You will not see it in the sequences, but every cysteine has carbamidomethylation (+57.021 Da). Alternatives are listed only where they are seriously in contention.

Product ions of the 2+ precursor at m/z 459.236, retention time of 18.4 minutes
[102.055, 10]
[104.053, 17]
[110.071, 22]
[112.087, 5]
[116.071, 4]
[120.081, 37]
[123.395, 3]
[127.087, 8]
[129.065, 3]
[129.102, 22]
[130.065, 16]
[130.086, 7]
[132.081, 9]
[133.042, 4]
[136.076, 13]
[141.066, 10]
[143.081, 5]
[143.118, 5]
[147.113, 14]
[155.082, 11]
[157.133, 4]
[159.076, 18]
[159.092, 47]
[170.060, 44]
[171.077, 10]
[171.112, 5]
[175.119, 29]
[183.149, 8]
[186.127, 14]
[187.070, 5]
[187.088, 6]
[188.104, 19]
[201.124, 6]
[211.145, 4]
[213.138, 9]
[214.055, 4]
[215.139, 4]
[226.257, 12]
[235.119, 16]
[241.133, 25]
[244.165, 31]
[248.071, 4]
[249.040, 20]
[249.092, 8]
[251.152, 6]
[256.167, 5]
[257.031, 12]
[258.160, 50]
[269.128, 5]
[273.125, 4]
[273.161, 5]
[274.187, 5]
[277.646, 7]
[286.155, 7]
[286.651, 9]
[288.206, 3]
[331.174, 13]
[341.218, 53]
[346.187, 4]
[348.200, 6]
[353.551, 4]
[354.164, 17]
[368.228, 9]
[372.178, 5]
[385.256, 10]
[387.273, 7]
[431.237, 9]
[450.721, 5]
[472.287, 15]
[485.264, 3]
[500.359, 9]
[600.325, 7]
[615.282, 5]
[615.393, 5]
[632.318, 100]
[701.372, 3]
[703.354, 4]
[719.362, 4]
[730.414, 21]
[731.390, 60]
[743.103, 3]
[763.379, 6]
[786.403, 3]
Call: WVCSPLR
Conf.: 0.99
Modifications: only the fixed ones
Bond coverage: 6 of 6
Measured neutral mass: 916.457 Da
Stretches of unproven order: none
Fragment annotation:
* 175.119 = y1 +R
* 288.206 = y2 +L
* 385.256 = y3 +P
* 472.287 = y4 +S
* 632.318 = y5 +C
* 731.390 = y6 +V
* 286.155 = b2 +WV
* 368.228 = y3-NH3
* 258.160 = a2
* 450.721 = parent-NH3++
* 112.087 = R-NH3 immonium
* 133.042 = C(cam) immonium
* 159.092 = W immonium

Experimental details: The peptides come from proteins digested with trypsin. The measurements were made on Orbitrap Exploris 480.